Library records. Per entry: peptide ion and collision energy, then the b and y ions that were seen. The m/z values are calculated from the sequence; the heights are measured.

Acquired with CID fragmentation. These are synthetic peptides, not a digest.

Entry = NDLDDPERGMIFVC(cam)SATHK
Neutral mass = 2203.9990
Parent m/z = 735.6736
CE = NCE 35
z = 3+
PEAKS
228.632 = 1% (y(4)++) | 230.077 = 6% (b(2)) | 284.172 = 5% (y(2)) |
343.161 = 19% (b(3)) | 352.163 = 3% (y(6)++) | 385.219 = 7% (y(3)) |
401.697 = 7% (y(7)++) | 456.257 = 6% (y(4)) | 458.188 = 8% (b(4)) |
475.232 = 8% (y(8)++) | 478.209 = 1% (b(8)++) | 506.720 = 6% (b(9)++) |
531.774 = 7% (y(9)++) | 543.289 = 17% (y(5)) | 572.240 = 14% (b(10)++) |
573.215 = 16% (b(5)) | 625.805 = 4% (y(11)++) | 628.782 = 21% (b(11)++) |
670.268 = 5% (b(6)) | 702.317 = 26% (b(12)++) | 703.319 = 74% (y(6)) |
751.851 = 5% (b(13)++) | 768.377 = 4% (y(13)++) | 799.310 = 6% (b(7)) |
802.388 = 38% (y(7)) | 816.903 = 94% (y(14)++) | 831.866 = 6% (b(14)++) |
874.416 = 47% (y(15)++) | 875.382 = 19% (b(15)++) | 910.901 = 3% (b(16)++) |
931.930 = 100% (y(16)++) | 949.456 = 48% (y(8)) | 955.412 = 6% (b(8)) |
961.425 = 2% (b(17)++) | 988.472 = 56% (y(17)++) | 1012.433 = 7% (b(9)) |
1029.954 = 9% (b(18)++) | 1045.985 = 6% (y(18)++) | 1062.540 = 11% (y(9)) |
1143.474 = 20% (b(10)) | 1193.581 = 1% (y(10)) | 1250.602 = 1% (y(11)) |
1256.558 = 20% (b(11)) | 1403.626 = 4% (b(12))
//

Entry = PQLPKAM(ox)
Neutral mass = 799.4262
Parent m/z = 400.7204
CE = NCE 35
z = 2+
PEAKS
166.053 = 13% (y(1)) | 226.119 = 69% (b(2)) | 231.623 = 2% (y(4)++) |
237.090 = 5% (y(2)) | 282.679 = 2% (b(5)++) | 288.165 = 2% (y(5)++) |
318.197 = 3% (b(6)++) | 339.203 = 52% (b(3)) | 352.194 = 10% (y(6)++) |
365.185 = 7% (y(3)) | 436.255 = 3% (b(4)) | 462.238 = 91% (y(4)) |
564.350 = 2% (b(5)) | 575.322 = 100% (y(5)) | 635.388 = 5% (b(6)) |
703.381 = 7% (y(6))
//

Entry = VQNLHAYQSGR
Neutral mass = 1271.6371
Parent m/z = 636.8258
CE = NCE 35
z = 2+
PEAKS
228.134 = 19% (b(2)) | 232.140 = 3% (y(2)) | 296.664 = 2% (b(5)++) |
319.172 = 10% (y(3)) | 342.177 = 24% (b(3)) | 409.699 = 20% (y(7)++) |
447.231 = 13% (y(4)) | 455.261 = 10% (b(4)) | 466.241 = 3% (y(8)++) |
521.259 = 2% (b(9)++) | 523.262 = 28% (y(9)++) | 549.770 = 3% (b(10)++) |
587.292 = 13% (y(10)++) | 592.320 = 43% (b(5)) | 610.294 = 46% (y(5)) |
663.357 = 22% (b(6)) | 681.331 = 70% (y(6)) | 818.390 = 100% (y(7)) |
826.421 = 11% (b(7)) | 931.474 = 17% (y(8)) | 954.479 = 8% (b(8)) |
1041.511 = 2% (b(9)) | 1045.517 = 38% (y(9)) | 1098.533 = 3% (b(10))
//

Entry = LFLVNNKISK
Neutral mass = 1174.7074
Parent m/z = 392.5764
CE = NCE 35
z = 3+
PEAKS
234.145 = 3% (y(2)) | 261.160 = 13% (b(2)) | 352.208 = 2% (y(6)++) |
374.244 = 7% (b(3)) | 401.743 = 5% (y(7)++) | 458.285 = 100% (y(8)++) |
531.819 = 25% (y(9)++) | 703.410 = 1% (y(6))
//

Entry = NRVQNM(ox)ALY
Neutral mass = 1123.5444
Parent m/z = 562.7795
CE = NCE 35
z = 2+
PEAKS
182.081 = 4% (y(1)) | 271.151 = 2% (b(2)) | 295.165 = 6% (y(2)) |
366.202 = 2% (y(3)) | 370.220 = 1% (b(3)) | 415.701 = 15% (b(7)++) |
472.243 = 100% (b(8)++) | 498.278 = 6% (b(4)) | 513.238 = 2% (y(4)) |
612.321 = 2% (b(5)) | 627.281 = 4% (y(5)) | 759.357 = 4% (b(6)) |
830.394 = 14% (b(7)) | 854.408 = 3% (y(7)) | 943.478 = 12% (b(8))
//

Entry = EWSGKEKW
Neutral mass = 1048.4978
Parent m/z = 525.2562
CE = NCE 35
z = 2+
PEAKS
205.097 = 59% (y(1)) | 316.129 = 14% (b(2)) | 333.192 = 24% (y(2)) |
359.164 = 10% (b(6)++) | 367.695 = 59% (y(6)++) | 423.211 = 10% (b(7)++) |
460.735 = 62% (y(7)++) | 462.235 = 21% (y(3)) | 588.278 = 3% (b(5)) |
590.330 = 10% (y(4)) | 647.351 = 38% (y(5)) | 717.320 = 10% (b(6)) |
734.383 = 100% (y(6)) | 845.415 = 62% (b(7))
//

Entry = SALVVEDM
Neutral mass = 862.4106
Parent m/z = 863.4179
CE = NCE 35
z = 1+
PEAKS
265.085 = 2% (y(2)) | 272.160 = 5% (b(3)) | 371.229 = 20% (b(4)) |
394.128 = 6% (y(3)) | 470.297 = 45% (b(5)) | 493.196 = 16% (y(4)) |
592.265 = 10% (y(5)) | 599.340 = 54% (b(6)) | 705.349 = 18% (y(6)) |
714.367 = 100% (b(7)) | 776.386 = 2% (y(7))
//

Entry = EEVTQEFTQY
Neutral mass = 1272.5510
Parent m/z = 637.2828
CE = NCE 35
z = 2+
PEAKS
182.081 = 8% (y(1)) | 259.092 = 5% (b(2)) | 310.140 = 34% (y(2)) |
358.161 = 17% (b(3)) | 411.187 = 49% (y(3)) | 459.209 = 14% (b(4)) |
558.256 = 100% (y(4)) | 587.267 = 48% (b(5)) | 687.298 = 60% (y(5)) |
716.310 = 90% (b(6)) | 815.357 = 15% (y(6)) | 863.378 = 67% (b(7)) |
916.405 = 28% (y(7)) | 964.426 = 24% (b(8)) | 1015.473 = 1% (y(8)) |
1092.484 = 49% (b(9))
//

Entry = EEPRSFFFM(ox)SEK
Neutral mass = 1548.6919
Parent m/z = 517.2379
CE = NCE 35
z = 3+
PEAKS
255.615 = 1% (y(4)++) | 259.092 = 2% (b(2)) | 276.155 = 2% (y(2)) |
329.149 = 25% (y(5)++) | 356.145 = 33% (b(3)) | 363.187 = 12% (y(3)) |
402.683 = 57% (y(6)++) | 447.211 = 11% (b(7)++) | 476.218 = 3% (y(7)++) |
510.223 = 25% (y(4)) | 512.246 = 4% (b(4)) | 597.784 = 3% (y(9)++) |
599.278 = 1% (b(5)) | 637.779 = 2% (b(10)++) | 646.311 = 50% (y(10)++) |
657.291 = 91% (y(5)) | 710.832 = 2% (y(11)++) | 804.360 = 100% (y(6))
//

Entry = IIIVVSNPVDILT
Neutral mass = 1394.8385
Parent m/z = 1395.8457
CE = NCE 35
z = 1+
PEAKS
538.396 = 6% (b(5)) | 657.382 = 6% (y(6)) | 739.471 = 12% (b(7)) |
771.425 = 4% (y(7)) | 836.524 = 2% (b(8)) | 858.457 = 3% (y(8)) |
935.592 = 5% (b(9)) | 957.525 = 2% (y(9)) | 1050.619 = 56% (b(10)) |
1056.594 = 2% (y(10)) | 1163.703 = 100% (b(11)) | 1169.678 = 3% (y(11)) |
1276.787 = 79% (b(12))
//

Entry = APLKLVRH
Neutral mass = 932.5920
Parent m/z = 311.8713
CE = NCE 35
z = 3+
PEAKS
156.077 = 7% (y(1)) | 169.097 = 4% (b(2)) | 262.669 = 4% (y(4)++) |
282.181 = 4% (b(3)) | 326.716 = 4% (y(5)++) | 383.258 = 73% (y(6)++) |
389.769 = 18% (b(7)++) | 411.246 = 4% (y(3)) | 431.785 = 100% (y(7)++) |
524.330 = 7% (y(4))
//

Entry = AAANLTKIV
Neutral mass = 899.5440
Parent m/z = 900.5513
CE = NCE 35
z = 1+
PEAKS
328.162 = 2% (b(4)) | 359.265 = 2% (y(3)) | 441.246 = 8% (b(5)) |
460.313 = 3% (y(4)) | 542.293 = 10% (b(6)) | 670.388 = 16% (b(7)) |
687.440 = 2% (y(6)) | 758.477 = 2% (y(7)) | 783.472 = 100% (b(8))
//

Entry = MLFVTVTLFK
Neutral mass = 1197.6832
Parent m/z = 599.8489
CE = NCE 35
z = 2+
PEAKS
245.132 = 26% (b(2)) | 294.181 = 5% (y(2)) | 392.200 = 23% (b(3)) |
407.265 = 6% (y(3)) | 477.787 = 9% (y(8)++) | 491.269 = 18% (b(4)) |
508.313 = 16% (y(4)) | 534.329 = 4% (y(9)++) | 592.316 = 9% (b(5)) |
607.381 = 12% (y(5)) | 691.385 = 5% (b(6)) | 708.429 = 36% (y(6)) |
792.432 = 4% (b(7)) | 807.497 = 28% (y(7)) | 954.566 = 100% (y(8)) |
1052.585 = 7% (b(9)) | 1067.650 = 6% (y(9))
//

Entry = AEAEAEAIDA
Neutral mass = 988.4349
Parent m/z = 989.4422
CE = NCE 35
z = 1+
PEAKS
401.167 = 2% (b(4)) | 472.204 = 3% (b(5)) | 518.246 = 1% (y(5)) |
589.283 = 1% (y(6)) | 601.246 = 6% (b(6)) | 672.284 = 30% (b(7)) |
785.368 = 100% (b(8)) | 789.362 = 2% (y(8)) | 900.395 = 31% (b(9))
//